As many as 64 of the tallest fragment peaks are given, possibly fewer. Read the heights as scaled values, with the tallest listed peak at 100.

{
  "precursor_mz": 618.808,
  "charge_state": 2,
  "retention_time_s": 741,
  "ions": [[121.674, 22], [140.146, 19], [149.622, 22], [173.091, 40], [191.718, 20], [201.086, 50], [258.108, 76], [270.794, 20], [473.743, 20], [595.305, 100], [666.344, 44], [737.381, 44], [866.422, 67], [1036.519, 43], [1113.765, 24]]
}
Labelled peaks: 595.305 is y_5+, 666.344 is y_6+, 737.381 is y_7+, 866.422 is y_8+, 1036.519 is y_10+, 201.086 is b_2+, 258.108 is b_3+, 173.091 is a_2+
Putative peptide: AEGLEAAPTYSK [confident, 99%]
PTMs: none; Chemical formula: C54H85N13O20; Calculated monoisotopic mass: 1235.6034 Da; Cleavages seen: 6 of 11; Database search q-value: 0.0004; Observed mass: 1235.601 Da; Order taken from the database: A1-E2, P8-K12

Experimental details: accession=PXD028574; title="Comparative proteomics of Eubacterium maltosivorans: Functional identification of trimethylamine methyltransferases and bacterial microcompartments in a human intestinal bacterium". Sample source (organism): Eubacterium maltosivorans. Experimental condition: material: cells; medium: basal medium with 2.5 g/L peptone and 2.5 g/L yeast extract; treatment: betaine; dose: 20 mM; time: late exponential phase. The enzyme used for digestion was trypsin. Fragmentation: HCD; instrument: Orbitrap Exploris 480.